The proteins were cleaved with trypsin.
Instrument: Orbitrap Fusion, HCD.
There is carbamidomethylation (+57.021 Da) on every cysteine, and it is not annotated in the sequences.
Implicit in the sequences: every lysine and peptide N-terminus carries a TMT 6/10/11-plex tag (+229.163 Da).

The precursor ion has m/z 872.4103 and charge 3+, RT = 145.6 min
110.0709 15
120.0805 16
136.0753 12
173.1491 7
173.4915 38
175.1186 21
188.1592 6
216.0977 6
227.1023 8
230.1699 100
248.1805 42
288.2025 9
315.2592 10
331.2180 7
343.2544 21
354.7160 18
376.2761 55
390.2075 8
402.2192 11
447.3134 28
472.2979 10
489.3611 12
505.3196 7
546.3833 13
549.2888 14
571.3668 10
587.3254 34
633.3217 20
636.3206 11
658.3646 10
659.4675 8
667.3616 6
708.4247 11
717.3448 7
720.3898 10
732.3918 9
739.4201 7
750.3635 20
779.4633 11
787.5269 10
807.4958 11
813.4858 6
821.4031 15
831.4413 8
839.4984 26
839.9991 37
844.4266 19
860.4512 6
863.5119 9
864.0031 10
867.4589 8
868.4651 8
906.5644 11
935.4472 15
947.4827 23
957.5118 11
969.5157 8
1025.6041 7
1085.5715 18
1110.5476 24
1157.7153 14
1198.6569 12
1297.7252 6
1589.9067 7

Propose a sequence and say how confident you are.
GDFSNANNNDNIYSQVSEELR (prob. 99%)

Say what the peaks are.
175.1186 is y1+, 288.2025 is y2+, 633.3217 is y5+, 732.3918 is y6+, 860.4512 is y7+, 947.4827 is y8+, 1110.5476 is y9+, 402.2192 is b2+, 549.2888 is b3+, 636.3206 is b4+, 750.3635 is b5+, 821.4031 is b6+, 935.4472 is b7+, 120.0805 is imm F, 136.0753 is imm Y, 230.1699 is intact tag
Likely interfering peptide: LEDAGEIQLVAK/2 at m/z 872.52, with 376.2761 is y1+, 447.3134 is y2+, 472.2979 is b2+, 546.3833 is y3+, 587.3254 is b3+, 658.3646 is b4+, 659.4675 is y4+, 787.5269 is y5+, 844.4266 is b6+, 957.5118 is b7+, 1085.5715 is b8+, 1157.7153 is y9+, 1198.6569 is b9+, 1297.7252 is b10+